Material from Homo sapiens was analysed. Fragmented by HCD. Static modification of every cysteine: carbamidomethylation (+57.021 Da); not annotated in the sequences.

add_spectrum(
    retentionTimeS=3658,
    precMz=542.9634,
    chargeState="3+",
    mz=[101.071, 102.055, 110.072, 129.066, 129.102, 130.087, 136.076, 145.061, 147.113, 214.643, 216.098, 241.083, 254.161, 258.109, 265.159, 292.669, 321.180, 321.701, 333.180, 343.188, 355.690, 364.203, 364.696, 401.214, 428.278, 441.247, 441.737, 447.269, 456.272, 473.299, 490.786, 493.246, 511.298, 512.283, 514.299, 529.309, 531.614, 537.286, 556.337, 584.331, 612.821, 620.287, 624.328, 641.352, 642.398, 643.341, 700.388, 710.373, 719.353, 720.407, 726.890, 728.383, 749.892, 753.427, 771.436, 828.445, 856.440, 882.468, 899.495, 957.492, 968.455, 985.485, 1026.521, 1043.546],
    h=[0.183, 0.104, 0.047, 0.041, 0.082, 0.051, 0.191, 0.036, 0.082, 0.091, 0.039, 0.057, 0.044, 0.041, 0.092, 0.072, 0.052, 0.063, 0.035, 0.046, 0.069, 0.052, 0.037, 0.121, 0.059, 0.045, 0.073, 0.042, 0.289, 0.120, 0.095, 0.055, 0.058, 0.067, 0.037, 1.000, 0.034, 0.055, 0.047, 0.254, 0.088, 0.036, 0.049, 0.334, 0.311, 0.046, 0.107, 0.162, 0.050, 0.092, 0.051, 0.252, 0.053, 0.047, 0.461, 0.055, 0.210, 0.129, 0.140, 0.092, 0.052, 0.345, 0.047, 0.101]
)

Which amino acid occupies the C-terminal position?
K = lysine.

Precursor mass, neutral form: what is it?
The calculation (m/z − 1.00728) × 3 returns 1625.868 Da.

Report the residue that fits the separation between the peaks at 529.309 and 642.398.
The gap comes to 113.089. The residue that fits is leucine or isoleucine (L/I), residue mass 113.084.

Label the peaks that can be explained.
y1	147.11
y4	529.31
y4^2	265.16
y5	642.40
y5^2	321.70
y6	771.44
y7	899.50
y9	1043.55
b2	343.19
b3	456.27
b4	584.33
b4^2	292.67
b5	641.35
b5^2	321.18
b6	728.38
b6^2	364.70
b7	856.44
b8	985.49
b8^2	493.25
y1-H2O	129.10
y1-NH3	130.09
y4-H2O	511.30
y4-NH3	512.28
y6-H2O	753.43
y7-NH3	882.47
y7-H2O^2	441.25
y7-NH3^2	441.74
y9-NH3	1026.52
y12-H2O^2	726.89
b5-NH3	624.33
b6-H2O	710.37
b6-H2O^2	355.69
b8-NH3	968.46
a3	428.28
a4	556.34
a6	700.39
a7	828.45
a8	957.49
parent-NH3^3	537.29
GS internal	145.06
SQ internal	216.10
PR internal	254.16
QE internal	258.11
imm Q	101.07
imm E	102.06

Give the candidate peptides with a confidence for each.
RWLQGSQELPREK
P(correct): 0.99

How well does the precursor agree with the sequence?
That is an error of +2.8 ppm, since the calculated m/z is 542.9619.